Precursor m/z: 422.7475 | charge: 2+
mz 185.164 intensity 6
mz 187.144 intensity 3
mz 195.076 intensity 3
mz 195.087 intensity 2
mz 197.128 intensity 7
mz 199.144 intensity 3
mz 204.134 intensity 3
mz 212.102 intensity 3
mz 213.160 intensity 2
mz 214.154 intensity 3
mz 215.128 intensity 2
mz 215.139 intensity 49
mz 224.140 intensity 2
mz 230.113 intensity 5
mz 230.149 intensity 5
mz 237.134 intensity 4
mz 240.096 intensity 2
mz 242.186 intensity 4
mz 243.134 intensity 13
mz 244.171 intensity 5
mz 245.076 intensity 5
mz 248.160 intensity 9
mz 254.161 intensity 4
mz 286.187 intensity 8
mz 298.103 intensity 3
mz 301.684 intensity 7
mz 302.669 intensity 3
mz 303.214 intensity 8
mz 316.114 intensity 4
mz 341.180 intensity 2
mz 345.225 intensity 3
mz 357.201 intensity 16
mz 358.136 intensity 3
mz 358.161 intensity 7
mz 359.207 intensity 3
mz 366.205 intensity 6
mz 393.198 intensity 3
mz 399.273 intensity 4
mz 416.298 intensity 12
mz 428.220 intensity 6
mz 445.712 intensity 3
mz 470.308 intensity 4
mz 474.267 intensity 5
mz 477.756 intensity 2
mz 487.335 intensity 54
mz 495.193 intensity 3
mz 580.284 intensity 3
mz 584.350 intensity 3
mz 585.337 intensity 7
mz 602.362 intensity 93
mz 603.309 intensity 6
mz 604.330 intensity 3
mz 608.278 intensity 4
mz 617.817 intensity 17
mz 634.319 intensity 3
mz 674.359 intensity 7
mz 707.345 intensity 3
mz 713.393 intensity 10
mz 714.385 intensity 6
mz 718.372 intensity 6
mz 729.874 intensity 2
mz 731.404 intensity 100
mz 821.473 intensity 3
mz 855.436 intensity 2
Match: IEDALKR
Confidence in the match: 0.99
Molecular formula: C36H65N11O12 | Precursor mass error: -1.1 ppm | Cleavages seen: 5 of 6 | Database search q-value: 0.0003 | Protein: ATP-dependent Clp protease, ATP-binding subunit ClpC (clpC, Q8KFX9) | Location: 715-721 | Species: Chlorobaculum tepidum | Neutral mass: 843.480 Da
Peak annotations:
- a2, 215.14
- internal-LK, 242.19
- b2, 243.13
- y4^2+, 244.17
- internal-ED, 245.08
- y2-17, 286.19
- internal-EDA-18, 298.10
- y5^2+, 301.68
- y2, 303.21
- internal-EDA, 316.11
- y6-18^2+, 357.20
- b3, 358.16
- y6^2+, 366.21
- y3-17, 399.27
- y3, 416.30
- y4-17, 470.31
- y4, 487.34
- y5-18, 584.35
- y5-17, 585.34
- y5, 602.36
- y6-18, 713.39
- y6, 731.40

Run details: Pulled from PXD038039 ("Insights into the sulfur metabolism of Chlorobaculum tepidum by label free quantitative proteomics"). The sample material stems from Chlorobaculum tepidum TLS. Experimental condition: material: whole cell lysate; time: 20 hours post incubation. The sample was digested using trypsin. Fragmentation was done with HCD.